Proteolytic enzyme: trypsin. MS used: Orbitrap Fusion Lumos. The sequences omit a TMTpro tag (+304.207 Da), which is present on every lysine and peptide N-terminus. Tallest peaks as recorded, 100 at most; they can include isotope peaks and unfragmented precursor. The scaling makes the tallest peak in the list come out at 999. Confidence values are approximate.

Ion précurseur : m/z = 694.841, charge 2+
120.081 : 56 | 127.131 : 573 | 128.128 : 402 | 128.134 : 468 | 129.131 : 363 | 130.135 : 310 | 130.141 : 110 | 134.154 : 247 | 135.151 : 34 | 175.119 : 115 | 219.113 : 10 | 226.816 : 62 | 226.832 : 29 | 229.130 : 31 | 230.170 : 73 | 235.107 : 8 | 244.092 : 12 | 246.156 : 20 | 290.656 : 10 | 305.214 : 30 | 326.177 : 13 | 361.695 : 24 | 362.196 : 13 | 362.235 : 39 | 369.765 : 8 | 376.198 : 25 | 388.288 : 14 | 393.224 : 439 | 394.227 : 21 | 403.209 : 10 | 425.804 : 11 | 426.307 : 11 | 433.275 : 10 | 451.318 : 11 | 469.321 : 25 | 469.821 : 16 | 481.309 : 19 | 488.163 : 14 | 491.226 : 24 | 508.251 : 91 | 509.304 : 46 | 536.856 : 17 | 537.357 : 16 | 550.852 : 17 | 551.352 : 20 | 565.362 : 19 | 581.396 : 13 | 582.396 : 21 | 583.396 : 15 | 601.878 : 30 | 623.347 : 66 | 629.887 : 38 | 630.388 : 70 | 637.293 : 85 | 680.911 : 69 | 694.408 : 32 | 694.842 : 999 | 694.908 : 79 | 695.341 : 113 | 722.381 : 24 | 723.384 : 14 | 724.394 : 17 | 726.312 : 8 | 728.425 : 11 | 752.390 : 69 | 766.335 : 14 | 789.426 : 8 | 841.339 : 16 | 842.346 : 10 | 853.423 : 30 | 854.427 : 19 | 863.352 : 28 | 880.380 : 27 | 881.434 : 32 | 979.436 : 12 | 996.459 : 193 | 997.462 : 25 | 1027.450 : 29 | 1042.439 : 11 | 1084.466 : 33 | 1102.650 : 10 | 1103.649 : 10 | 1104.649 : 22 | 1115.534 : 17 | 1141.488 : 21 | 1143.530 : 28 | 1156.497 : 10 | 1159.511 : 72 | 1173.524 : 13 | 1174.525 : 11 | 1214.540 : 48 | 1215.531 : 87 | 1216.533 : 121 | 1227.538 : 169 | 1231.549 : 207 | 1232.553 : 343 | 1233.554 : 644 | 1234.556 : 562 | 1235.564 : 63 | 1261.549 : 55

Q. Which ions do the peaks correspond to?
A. 120.081 -> imm. F, 127.131 -> tag reporter, 128.128 -> tag reporter, 128.134 -> tag reporter, 129.131 -> tag reporter, 130.135 -> tag reporter, 130.141 -> tag reporter, 134.154 -> tag reporter, 135.151 -> tag reporter, 175.119 -> y1, 229.130 -> y2-NH3, 246.156 -> y2, 305.214 -> tag ion, 362.235 -> b1, 376.198 -> y3-NH3, 393.224 -> y3, 394.227 -> y3 isotope, 481.309 -> a2, 488.163 -> internal NEED, 491.226 -> y4-NH3, 508.251 -> y4, 509.304 -> b2, 623.347 -> b3, 637.293 -> y5, 694.842 -> parent++, 695.341 -> parent++ isotope, 724.394 -> a4, 752.390 -> b4, 766.335 -> y6, 863.352 -> y7-NH3, 880.380 -> y7, 881.434 -> b5, 979.436 -> b6-NH3, 996.459 -> b6, 997.462 -> b6 isotope, 1027.450 -> y8, 1115.534 -> a7, 1143.530 -> b7

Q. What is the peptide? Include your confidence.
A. GFNEEDFAR 99%

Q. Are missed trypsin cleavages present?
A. No missed sites.

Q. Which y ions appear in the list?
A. y1, y2, y3, y4, y5, y6, y7 and y8.